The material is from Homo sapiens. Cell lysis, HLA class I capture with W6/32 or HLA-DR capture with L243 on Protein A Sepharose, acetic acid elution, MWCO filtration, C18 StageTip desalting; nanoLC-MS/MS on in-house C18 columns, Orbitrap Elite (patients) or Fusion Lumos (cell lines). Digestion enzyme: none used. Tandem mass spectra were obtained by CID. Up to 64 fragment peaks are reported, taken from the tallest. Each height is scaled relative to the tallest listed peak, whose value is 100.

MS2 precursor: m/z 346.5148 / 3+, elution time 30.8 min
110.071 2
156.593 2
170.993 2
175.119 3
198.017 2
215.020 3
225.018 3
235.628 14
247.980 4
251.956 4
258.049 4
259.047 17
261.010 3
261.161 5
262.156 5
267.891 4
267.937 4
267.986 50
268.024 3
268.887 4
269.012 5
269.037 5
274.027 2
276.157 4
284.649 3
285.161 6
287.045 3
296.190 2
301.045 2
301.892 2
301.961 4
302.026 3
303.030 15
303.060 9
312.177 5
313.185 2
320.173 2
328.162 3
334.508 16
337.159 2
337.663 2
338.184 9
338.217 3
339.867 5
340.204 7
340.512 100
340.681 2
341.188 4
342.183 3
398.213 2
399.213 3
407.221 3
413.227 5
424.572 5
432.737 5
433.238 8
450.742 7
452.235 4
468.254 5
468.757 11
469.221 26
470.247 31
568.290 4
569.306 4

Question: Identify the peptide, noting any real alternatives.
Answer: HSLMVGTHR
Confidence: 0.99
Lower-ranked matches: none

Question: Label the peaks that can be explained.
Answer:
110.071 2 imm H
156.593 2 y(2)++
170.993 2 n/a
175.119 3 y(1)
198.017 2 n/a
215.020 3 n/a
225.018 3 n/a
235.628 14 y(4)++
247.980 4 n/a
251.956 4 n/a
258.049 4 n/a
259.047 17 n/a
261.010 3 n/a
261.161 5 n/a
262.156 5 n/a
267.891 4 n/a
267.937 4 n/a
267.986 50 n/a
268.024 3 n/a
268.887 4 n/a
269.012 5 n/a
269.037 5 n/a
274.027 2 n/a
276.157 4 y(5)-H2O++
284.649 3 b(5)++
285.161 6 y(5)++
287.045 3 n/a
296.190 2 n/a
301.045 2 n/a
301.892 2 n/a
301.961 4 n/a
302.026 3 n/a
303.030 15 n/a
303.060 9 n/a
312.177 5 y(2)
313.185 2 n/a
320.173 2 b(3)-H2O
328.162 3 n/a
334.508 16 n/a
337.159 2 n/a
337.663 2 n/a
338.184 9 b(3)
338.217 3 n/a
339.867 5 n/a
340.204 7 n/a
340.512 100 precursor-H2O+++
340.681 2 n/a
341.188 4 n/a
342.183 3 n/a
398.213 2 y(7)-H2O++
399.213 3 n/a
407.221 3 y(7)++
413.227 5 y(3)
424.572 5 n/a
432.737 5 n/a
433.238 8 n/a
450.742 7 y(8)++
452.235 4 y(4)-H2O
468.254 5 n/a
468.757 11 n/a
469.221 26 b(4)
470.247 31 y(4)
568.290 4 b(5)
569.306 4 n/a

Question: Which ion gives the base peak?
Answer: m/z 340.512 represents precursor-H2O+++, namely the whole peptide after loss of water.

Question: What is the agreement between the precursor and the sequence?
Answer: Theoretical m/z 346.5152; mass error -1.0 ppm.

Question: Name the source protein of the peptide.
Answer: Transcription factor 4 (TCF4, P15884), residues 447 to 455.